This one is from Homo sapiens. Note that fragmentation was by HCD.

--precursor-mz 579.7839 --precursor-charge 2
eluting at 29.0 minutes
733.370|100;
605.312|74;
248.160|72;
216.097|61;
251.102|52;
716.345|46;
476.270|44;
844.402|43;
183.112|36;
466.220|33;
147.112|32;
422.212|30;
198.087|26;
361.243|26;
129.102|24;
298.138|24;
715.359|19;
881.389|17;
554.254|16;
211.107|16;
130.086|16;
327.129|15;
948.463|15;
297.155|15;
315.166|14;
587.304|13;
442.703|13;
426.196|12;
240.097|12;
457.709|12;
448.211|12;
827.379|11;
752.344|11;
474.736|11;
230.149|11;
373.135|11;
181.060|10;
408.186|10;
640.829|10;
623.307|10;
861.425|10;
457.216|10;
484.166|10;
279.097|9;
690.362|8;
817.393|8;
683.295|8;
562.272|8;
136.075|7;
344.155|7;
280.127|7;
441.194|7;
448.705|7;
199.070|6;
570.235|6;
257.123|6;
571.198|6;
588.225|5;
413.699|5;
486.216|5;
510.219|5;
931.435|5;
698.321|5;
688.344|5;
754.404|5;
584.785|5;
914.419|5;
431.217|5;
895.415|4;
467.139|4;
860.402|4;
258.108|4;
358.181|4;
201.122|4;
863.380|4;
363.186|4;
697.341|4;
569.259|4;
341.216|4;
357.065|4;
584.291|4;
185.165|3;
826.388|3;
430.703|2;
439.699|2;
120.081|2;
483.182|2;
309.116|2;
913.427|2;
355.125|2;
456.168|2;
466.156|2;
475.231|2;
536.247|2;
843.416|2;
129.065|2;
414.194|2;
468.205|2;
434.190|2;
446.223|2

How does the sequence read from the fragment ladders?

The neutral mass of the precursor (m/z 579.7839, 2+) is 1157.553 Da.

Series: y; read from: C-terminus; start: water plus a proton (19.018):
y1 147.112: +128.094 = K
y2 248.160: +101.048 = T
y3 361.243: +113.083 = L/I
y4 476.270: +115.027 = D
y5 605.312: +129.042 = E
y6 733.370: +128.058 = Q
y7 861.425: +128.055 = Q
y8 948.463: +87.038 = S
MH+ minus the last y ion: 210.10 = a gap that this step does not resolve

b series | from N-terminus | start H+ (1.007):
b(n) 211.107: +210.100 = a gap that this step does not resolve
b(n) 298.138: +87.031 = S
b(n) 426.196: +128.058 = Q
b(n) 554.254: +128.058 = Q
b(n) 683.295: +129.041 = E

So far the sequence reads <gap 210.100>SQQEDLTK, with masses in place of the unread parts. L is written for L/I.

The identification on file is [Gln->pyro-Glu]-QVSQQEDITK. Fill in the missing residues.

210.100: [Gln->pyro-Glu]-QV, 210.100 by calculation
The whole peptide comes to 1157.556 Da, against 1157.553 measured.

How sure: very strong
Peak identities:
147.112  y1
248.160  y2
361.243  y3
476.270  y4
605.312  y5
733.370  y6
861.425  y7
431.217  y7++
948.463  y8
474.736  y8++
211.107  b2
298.138  b3
426.196  b4
554.254  b5
683.295  b6
129.102  y1-H2O
130.086  y1-NH3
230.149  y2-H2O
587.304  y5-H2O
715.359  y6-H2O
716.345  y6-NH3
358.181  y6-H2O++
843.416  y7-H2O
844.402  y7-NH3
422.212  y7-H2O++
931.435  y8-NH3
466.220  y8-NH3++
280.127  b3-H2O
408.186  b4-H2O
536.247  b5-H2O
183.112  a2
198.087  int. SQ-H2O
216.097  int. SQ
240.097  int. QE-H2O
257.123  int. QQ
258.108  int. QE
297.155  int. VSQ-H2O
315.166  int. VSQ
344.155  int. SQQ
355.125  int. QED-H2O
373.135  int. QED
486.216  int. QEDI